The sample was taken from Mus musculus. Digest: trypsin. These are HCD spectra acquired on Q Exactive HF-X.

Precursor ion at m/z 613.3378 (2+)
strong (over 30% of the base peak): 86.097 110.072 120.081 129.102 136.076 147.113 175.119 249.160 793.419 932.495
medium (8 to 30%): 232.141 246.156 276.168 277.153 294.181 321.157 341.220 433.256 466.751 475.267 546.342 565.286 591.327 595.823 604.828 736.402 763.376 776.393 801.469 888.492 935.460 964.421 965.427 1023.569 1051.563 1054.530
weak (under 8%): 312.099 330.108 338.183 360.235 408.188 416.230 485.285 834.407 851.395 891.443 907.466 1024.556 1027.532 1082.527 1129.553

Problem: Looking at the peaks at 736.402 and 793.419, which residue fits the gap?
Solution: The residue mass of glycine (G) is 57.021, which matches the gap of 57.017.

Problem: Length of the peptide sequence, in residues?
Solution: 10 residues long.

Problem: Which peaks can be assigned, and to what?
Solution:
175.119: y1
338.183: y2
736.402: y6
793.419: y7
475.267: y8^2
277.153: b2
433.256: b3
801.469: b7
888.492: b8
1051.563: b9
321.157: y2-17
408.188: y3-17
776.393: y7-17
932.495: y8-17
466.751: y8-17^2
416.230: b3-17
249.160: a2
1023.569: a9
604.828: precursor-17^2
86.097: imm(L/I)
136.076: imm(Y)

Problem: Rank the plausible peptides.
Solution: YIRGPTLSYR
Confidence: 0.99

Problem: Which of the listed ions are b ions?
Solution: b2, b3, b7, b8 and b9.